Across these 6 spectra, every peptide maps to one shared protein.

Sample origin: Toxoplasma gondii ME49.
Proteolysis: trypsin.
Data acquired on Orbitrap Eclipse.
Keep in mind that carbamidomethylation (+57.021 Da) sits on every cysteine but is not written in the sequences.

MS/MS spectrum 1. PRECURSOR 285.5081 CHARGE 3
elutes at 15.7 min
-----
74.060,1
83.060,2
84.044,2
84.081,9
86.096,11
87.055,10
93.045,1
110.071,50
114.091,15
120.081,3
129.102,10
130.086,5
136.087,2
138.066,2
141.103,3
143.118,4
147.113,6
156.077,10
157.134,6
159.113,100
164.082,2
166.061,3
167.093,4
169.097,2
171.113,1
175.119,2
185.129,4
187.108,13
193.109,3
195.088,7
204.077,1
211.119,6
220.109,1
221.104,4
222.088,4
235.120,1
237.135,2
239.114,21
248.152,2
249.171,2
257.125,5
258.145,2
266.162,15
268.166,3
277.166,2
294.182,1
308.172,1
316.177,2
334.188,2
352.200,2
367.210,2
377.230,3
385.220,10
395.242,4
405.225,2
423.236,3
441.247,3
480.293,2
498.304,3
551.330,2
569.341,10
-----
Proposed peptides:
1. VSVALTHK	99%
Fragment ions: y(1)(2+) at 74.06; imm. K-NH3 at 84.08; imm. L/I at 86.10; imm. H at 110.07; y(1)-H2O at 129.10; y(1)-NH3 at 130.09; internal-VA-CO at 143.12; y(1) at 147.11; internal-AL-CO at 157.13; a(2) at 159.11; b(2)-H2O at 169.10; internal-VA at 171.11; internal-AL at 185.13; b(2) at 187.11; internal-TH-CO at 211.12; internal-TH-H2O at 221.10; internal-TH at 239.11; internal-SVA at 258.15; y(2)-H2O at 266.16; b(3)-H2O at 268.17; internal-LTH-H2O at 334.19; internal-LTH at 352.20; y(3)-H2O at 367.21; y(3) at 385.22; internal-ALTH at 423.24; y(4)-H2O at 480.29; y(4) at 498.30; y(5)-H2O at 551.33; y(5) at 569.34

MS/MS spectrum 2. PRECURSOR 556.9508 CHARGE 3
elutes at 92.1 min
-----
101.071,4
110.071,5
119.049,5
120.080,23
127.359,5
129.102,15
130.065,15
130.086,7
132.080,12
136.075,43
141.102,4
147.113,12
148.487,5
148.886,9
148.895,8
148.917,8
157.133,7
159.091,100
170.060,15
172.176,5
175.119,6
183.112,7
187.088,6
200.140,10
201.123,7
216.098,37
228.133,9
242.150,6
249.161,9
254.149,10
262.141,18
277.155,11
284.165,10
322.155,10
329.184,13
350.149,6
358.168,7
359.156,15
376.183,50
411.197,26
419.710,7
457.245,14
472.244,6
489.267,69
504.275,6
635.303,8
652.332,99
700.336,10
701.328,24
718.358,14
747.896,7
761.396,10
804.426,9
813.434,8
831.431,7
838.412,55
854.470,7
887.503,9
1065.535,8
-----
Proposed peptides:
1. TNIQFGGLWYLNDK	99%
Fragment ions: imm. Q at 101.07; imm. F at 120.08; y(1)-H2O at 129.10; y(1)-NH3 at 130.09; imm. Y at 136.08; y(1) at 147.11; imm. W at 159.09; internal-NI-CO at 200.14; b(2) at 216.10; internal-NI at 228.13; internal-IQ at 242.15; internal-YL-CO at 249.16; y(2) at 262.14; internal-YL at 277.16; internal-WY-CO at 322.16; b(3) at 329.18; internal-WY at 350.15; y(3)-H2O at 358.17; y(3)-NH3 at 359.16; y(3) at 376.18; y(6)-NH3(2+) at 411.20; y(6)(2+) at 419.71; b(4) at 457.25; y(4)-NH3 at 472.24; y(4) at 489.27; y(5)-NH3 at 635.30; y(5) at 652.33; b(7)-H2O at 700.34; b(7)-NH3 at 701.33; b(7) at 718.36; b(8)-H2O at 813.43; b(8) at 831.43; y(6) at 838.41; y(9) at 1065.54

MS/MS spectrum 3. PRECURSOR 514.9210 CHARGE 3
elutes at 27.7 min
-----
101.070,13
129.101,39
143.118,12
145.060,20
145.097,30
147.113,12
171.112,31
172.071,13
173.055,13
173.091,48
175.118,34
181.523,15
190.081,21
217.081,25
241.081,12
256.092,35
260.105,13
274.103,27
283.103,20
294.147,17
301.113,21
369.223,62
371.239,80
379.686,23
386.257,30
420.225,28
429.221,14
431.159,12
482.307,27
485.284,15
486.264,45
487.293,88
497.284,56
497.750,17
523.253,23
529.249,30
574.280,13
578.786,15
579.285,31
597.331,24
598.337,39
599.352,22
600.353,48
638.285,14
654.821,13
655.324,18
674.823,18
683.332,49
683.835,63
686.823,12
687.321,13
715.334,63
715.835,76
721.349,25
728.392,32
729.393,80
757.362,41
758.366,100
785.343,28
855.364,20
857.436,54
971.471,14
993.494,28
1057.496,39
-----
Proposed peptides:
1. IGSEVSGKFDASAM[Oxidation]K	99%
Fragment ions: y(1)-H2O at 129.10; a(2) at 143.12; y(1) at 147.11; b(2) at 171.11; y(2) at 294.15; y(5) at 523.25; y(10)(2+) at 529.25; y(6)-CH4SO at 574.28; y(11)(2+) at 578.79; y(6) at 638.29; y(13)-CH4SO(2+) at 654.82; y(13)-CH4SO(2+) iso1 at 655.32; y(14)-CH4SO(2+) at 683.33; y(14)-CH4SO(2+) iso1 at 683.84; y(13)(2+) at 686.82; y(13)(2+) iso1 at 687.32; y(14)(2+) at 715.33; y(14)(2+) iso1 at 715.84; y(7)-CH4SO at 721.35; y(7) at 785.34; y(10)-CH4SO at 993.49; y(10) at 1057.50
Looks chimeric with: DGQEIDPVR/2 at m/z 514.76, with b(2) at 173.06; y(1) at 175.12; b(3) at 301.11; y(3) at 371.24; y(4) at 486.26; y(5) at 599.35; y(6) at 728.39

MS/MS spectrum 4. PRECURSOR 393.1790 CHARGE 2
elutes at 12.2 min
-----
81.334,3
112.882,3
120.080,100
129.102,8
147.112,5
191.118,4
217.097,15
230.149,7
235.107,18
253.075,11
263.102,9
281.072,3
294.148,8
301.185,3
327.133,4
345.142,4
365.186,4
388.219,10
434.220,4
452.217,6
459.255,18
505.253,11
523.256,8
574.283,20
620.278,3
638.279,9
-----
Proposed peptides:
1. FDASAM[Oxidation]K	99%
Fragment ions: imm. F at 120.08; y(1)-H2O at 129.10; y(1) at 147.11; y(2)-CH4SO at 230.15; a(2) at 235.11; b(2) at 263.10; y(2) at 294.15; y(3)-CH4SO at 301.19; internal-DASA at 345.14; y(3) at 365.19; y(4)-CH4SO at 388.22; y(4) at 452.22; y(5)-CH4SO at 459.26; y(5) at 523.26; y(6)-CH4SO at 574.28; y(6)-H2O at 620.28; y(6) at 638.28

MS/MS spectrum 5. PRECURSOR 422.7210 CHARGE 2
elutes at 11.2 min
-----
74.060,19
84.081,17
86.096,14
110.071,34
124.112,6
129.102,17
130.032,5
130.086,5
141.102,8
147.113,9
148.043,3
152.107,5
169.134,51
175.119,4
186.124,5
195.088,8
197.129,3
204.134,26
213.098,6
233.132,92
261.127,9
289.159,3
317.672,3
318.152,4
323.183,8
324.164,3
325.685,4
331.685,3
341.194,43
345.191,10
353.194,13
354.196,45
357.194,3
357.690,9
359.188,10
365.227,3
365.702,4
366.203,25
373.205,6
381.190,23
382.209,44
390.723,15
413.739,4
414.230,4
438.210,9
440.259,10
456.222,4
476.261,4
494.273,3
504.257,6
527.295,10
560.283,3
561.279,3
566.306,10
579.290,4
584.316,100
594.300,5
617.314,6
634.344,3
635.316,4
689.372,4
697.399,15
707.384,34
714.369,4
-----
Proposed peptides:
1. M[Oxidation]IGSVHGK	99%
Fragment ions: imm. K-NH3 at 84.08; imm. L/I at 86.10; imm. H at 110.07; y(1)-H2O at 129.10; y(1)-NH3 at 130.09; y(1) at 147.11; y(2)-H2O at 186.12; internal-HG at 195.09; b(2)-CH4SO at 197.13; y(2) at 204.13; a(2) at 233.13; b(2) at 261.13; b(3) at 318.15; y(3)-H2O at 323.18; y(3)-NH3 at 324.16; y(3) at 341.19; internal-GSVH at 381.19; p-CH4SO(2+) at 390.72; y(4) at 440.26; y(5) at 527.30; y(6)-H2O at 566.31; y(6) at 584.32; y(7) at 697.40

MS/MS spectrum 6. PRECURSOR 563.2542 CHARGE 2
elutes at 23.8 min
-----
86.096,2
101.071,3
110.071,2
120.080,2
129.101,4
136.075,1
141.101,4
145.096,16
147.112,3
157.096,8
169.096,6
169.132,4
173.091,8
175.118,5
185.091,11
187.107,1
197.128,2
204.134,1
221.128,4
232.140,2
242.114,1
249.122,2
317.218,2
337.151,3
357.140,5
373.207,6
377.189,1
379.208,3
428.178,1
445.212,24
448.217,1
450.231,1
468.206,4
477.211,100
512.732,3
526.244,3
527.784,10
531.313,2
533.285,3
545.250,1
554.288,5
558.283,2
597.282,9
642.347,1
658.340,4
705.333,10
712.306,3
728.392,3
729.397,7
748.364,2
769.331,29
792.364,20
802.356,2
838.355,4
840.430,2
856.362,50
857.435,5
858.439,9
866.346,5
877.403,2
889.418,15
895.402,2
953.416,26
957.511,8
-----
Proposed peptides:
1. TAPSGDAM[Oxidation]FGR	99%
Fragment ions: imm. F at 120.08; internal-AP-CO at 141.10; a(2) at 145.10; internal-PS-CO at 157.10; internal-AP at 169.10; b(2) at 173.09; y(1) at 175.12; internal-PS at 185.09; y(2) at 232.14; internal-PSG at 242.11; internal-PSGD at 357.14; y(3) at 379.21; internal-PSGDA at 428.18; y(9)-CH4SO(2+) at 445.21; y(9)-H2O(2+) at 468.21; y(9)(2+) at 477.21; y(10)(2+) at 512.73; y(4) at 526.24; y(5)-CH4SO at 533.29; y(5) at 597.28; y(7)-CH4SO at 705.33; y(6) at 712.31; y(7) at 769.33; y(8)-CH4SO at 792.36; y(8)-H2O at 838.36; y(8) at 856.36; y(9)-CH4SO at 889.42; y(9) at 953.42

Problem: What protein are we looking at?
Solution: Eukaryotic porin protein (TGME49_263300, A0A125YUK0).

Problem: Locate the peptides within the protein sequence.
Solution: IGSEVSGKFDASAMK (144-158), FDASAMK (152-158), TAPSGDAMFGR (181-191), MIGSVHGK (192-199), TNIQFGGLWYLNDK (221-234), VSVALTHK (249-256).

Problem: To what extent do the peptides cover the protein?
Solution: Sequence coverage is 19% (56 of 290 residues).